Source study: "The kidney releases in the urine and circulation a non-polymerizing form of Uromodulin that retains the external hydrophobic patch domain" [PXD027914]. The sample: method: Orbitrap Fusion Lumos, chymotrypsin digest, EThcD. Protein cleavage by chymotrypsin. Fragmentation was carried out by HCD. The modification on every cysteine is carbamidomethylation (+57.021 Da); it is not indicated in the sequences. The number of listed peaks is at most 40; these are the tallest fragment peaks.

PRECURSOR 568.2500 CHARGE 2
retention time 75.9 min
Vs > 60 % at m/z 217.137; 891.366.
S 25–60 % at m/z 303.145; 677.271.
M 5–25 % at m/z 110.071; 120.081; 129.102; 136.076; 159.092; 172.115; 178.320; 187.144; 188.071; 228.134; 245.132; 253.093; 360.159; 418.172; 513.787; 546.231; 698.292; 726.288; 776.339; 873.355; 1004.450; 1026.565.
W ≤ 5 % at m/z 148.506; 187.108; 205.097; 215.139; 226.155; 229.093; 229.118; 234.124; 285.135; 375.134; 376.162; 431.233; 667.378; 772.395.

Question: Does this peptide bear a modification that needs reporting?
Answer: No modifications to list.

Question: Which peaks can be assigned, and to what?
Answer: 303.145 y2 +HF, 418.172 y3 +D, 546.231 y4 +Q, 677.271 y5 +M, 776.339 y6 +V, 891.366 y7 +D, 1004.450 y8 +L, 245.132 b2 +ML, 360.159 b3 +D, 285.135 y2-H2O, 873.355 y7-H2O, 217.137 a2, 229.118 LD internal, 253.093 DH internal, 375.134 MQD internal, 110.071 imm H, 120.081 imm F

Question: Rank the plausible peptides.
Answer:
1. MLDVMQDHF, very strong, 99%

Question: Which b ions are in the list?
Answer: b2 and b3.

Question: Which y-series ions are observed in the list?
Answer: y2, y3, y4, y5, y6, y7 and y8.

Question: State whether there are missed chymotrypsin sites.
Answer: 1 in total, after L2.

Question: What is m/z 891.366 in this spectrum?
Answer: The peak at m/z 891.366 is the ion y7, which here means the last 7 residues (DVMQDHF), charge 1+.